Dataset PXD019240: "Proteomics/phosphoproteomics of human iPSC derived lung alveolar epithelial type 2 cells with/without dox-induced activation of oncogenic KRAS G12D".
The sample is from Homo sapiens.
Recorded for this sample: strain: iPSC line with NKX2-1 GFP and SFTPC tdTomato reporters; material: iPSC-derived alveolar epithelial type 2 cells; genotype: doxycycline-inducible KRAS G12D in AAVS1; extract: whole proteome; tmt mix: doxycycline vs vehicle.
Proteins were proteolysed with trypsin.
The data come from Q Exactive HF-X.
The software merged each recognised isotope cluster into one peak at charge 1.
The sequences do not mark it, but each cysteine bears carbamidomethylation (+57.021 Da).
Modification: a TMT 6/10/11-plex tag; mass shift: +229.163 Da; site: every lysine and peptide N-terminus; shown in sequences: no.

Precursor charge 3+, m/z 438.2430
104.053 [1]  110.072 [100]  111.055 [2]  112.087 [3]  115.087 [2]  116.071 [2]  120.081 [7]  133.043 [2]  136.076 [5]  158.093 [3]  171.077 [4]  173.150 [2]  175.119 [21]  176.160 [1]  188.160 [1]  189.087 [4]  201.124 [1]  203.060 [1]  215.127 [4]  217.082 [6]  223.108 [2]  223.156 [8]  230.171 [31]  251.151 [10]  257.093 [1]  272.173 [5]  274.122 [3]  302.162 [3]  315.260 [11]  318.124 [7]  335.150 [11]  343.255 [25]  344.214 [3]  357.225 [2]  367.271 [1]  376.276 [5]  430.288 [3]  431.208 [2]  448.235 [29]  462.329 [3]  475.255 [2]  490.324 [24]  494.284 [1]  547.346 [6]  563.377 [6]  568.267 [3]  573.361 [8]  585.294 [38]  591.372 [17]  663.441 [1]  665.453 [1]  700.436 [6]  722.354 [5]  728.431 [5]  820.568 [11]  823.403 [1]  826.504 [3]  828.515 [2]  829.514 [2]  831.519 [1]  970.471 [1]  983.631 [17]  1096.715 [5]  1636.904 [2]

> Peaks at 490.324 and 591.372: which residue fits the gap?
The spacing comes out at 101.048. That corresponds to threonine (T), residue mass 101.048.

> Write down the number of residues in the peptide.
A total of 8 residues.

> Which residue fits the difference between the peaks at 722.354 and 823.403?
The residue mass of threonine (T) is 101.048, which matches the gap of 101.049.

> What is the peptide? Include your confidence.
IFTHHLCR (prob. 0.99)

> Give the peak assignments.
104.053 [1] [?]  110.072 [100] [immonium H]  111.055 [2] [?]  112.087 [3] [immonium R-NH3]  115.087 [2] [?]  116.071 [2] [?]  120.081 [7] [immonium F]  133.043 [2] [immonium C(cam)]  136.076 [5] [?]  158.093 [3] [y1-NH3]  171.077 [4] [?]  173.150 [2] [?]  175.119 [21] [y1]  176.160 [1] [?]  188.160 [1] [?]  189.087 [4] [?]  201.124 [1] [?]  203.060 [1] [?]  215.127 [4] [?]  217.082 [6] [?]  223.108 [2] [?]  223.156 [8] [int. HL-CO]  230.171 [31] [cleaved tag]  251.151 [10] [int. HL]  257.093 [1] [?]  272.173 [5] [?]  274.122 [3] [int. LC]  302.162 [3] [?]  315.260 [11] [a1]  318.124 [7] [y2-NH3]  335.150 [11] [y2]  343.255 [25] [b1]  344.214 [3] [?]  357.225 [2] [?]  367.271 [1] [?]  376.276 [5] [?]  430.288 [3] [?]  431.208 [2] [y3-NH3]  448.235 [29] [y3]  462.329 [3] [a2]  475.255 [2] [?]  490.324 [24] [b2]  494.284 [1] [?]  547.346 [6] [?]  563.377 [6] [a3]  568.267 [3] [y4-NH3]  573.361 [8] [b3-H2O]  585.294 [38] [y4]  591.372 [17] [b3]  663.441 [1] [?]  665.453 [1] [?]  700.436 [6] [a4]  722.354 [5] [y5]  728.431 [5] [b4]  820.568 [11] [?]  823.403 [1] [y6]  826.504 [3] [?]  828.515 [2] [?]  829.514 [2] [?]  831.519 [1] [?]  970.471 [1] [y7]  983.631 [17] [?]  1096.715 [5] [?]  1636.904 [2] [?]

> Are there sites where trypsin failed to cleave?
It has none.

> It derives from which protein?
Myb-binding protein 1A (MYBBP1A, Q9BQG0), residues 878 to 885.

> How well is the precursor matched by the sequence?
Computed m/z 438.2430, giving -0.1 ppm error.